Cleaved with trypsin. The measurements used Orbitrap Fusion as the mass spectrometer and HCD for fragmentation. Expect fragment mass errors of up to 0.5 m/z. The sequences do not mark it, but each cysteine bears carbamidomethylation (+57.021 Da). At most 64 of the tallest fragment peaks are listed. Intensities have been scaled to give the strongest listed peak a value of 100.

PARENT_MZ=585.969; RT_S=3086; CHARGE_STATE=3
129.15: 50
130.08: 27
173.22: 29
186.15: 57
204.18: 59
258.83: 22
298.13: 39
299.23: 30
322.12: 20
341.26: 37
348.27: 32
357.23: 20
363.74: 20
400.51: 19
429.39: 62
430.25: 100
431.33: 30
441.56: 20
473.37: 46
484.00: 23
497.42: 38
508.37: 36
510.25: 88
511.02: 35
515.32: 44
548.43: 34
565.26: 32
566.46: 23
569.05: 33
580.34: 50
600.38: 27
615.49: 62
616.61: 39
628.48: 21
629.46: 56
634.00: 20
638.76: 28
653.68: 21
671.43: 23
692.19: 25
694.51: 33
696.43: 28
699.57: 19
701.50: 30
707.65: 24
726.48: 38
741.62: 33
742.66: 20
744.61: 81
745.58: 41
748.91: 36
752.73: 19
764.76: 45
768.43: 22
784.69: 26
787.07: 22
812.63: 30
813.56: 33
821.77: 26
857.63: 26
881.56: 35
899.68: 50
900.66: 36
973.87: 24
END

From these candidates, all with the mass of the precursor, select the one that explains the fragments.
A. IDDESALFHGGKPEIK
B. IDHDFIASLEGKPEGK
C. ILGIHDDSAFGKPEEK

IDHDFIASLEGKPEGK, labeled B. Series b and y, matched ions: 6 for A, 15 for B and 2 for C.

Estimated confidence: 99%
Fragment ions:
* 129.15 = y1-H2O
* 186.15 = y2-H2O
* 204.18 = y2
* 429.39 = y8++
* 430.25 = y4
* 431.33 = y4 13C
* 441.56 = b8-H2O++
* 508.37 = y10++
* 510.25 = y14+++
* 565.26 = y11++
* 580.34 = precursor-H2O+++
* 615.49 = y6
* 628.48 = b5
* 638.76 = y12++
* 741.62 = b6
* 742.66 = b6 13C
* 744.61 = y7
* 745.58 = y7 13C
* 764.76 = y14++
* 812.63 = b7
* 857.63 = y8
* 899.68 = b8
* 900.66 = b8 13C